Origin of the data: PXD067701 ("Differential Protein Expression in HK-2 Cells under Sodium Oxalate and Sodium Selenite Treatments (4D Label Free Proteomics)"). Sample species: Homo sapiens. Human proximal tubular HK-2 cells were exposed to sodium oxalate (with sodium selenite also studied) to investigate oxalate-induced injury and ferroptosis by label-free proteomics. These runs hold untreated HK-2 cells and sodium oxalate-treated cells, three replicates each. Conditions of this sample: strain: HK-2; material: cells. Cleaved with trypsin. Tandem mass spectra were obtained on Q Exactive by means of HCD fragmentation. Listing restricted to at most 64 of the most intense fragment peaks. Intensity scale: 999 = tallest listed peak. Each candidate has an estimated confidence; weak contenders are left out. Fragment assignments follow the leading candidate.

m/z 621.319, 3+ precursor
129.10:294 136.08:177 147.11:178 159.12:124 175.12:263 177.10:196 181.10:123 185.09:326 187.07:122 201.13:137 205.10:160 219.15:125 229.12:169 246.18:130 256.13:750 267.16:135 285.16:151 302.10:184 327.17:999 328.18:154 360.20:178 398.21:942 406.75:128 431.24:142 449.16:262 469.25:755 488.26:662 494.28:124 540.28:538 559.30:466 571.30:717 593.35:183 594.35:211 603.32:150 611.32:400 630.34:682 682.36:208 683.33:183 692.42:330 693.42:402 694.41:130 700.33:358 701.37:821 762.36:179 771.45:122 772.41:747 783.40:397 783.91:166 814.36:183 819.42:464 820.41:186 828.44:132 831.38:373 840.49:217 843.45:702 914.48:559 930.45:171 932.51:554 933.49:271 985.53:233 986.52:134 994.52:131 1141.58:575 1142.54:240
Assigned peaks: 147.11 = y1 +K, 246.18 = y2 +V, 819.42 = y7, 932.51 = y8 +I, 229.12 = b4++, 700.33 = b6 +EN, 831.38 = b7 +M, 930.45 = b8 +V, 129.10 = y1-H2O, 914.48 = y8-H2O, 814.36 = b7-NH3
Putative peptide: NKVDENMVIDETLDVK
Conf.: good, 90%
Next best: none
Bonds covered: 7 of 15
Protein match: Amyloid beta precursor like protein 2 (APLP2, Q06481)
Residues whose order the peaks leave open: N1-D4, E5-N6, D10-D14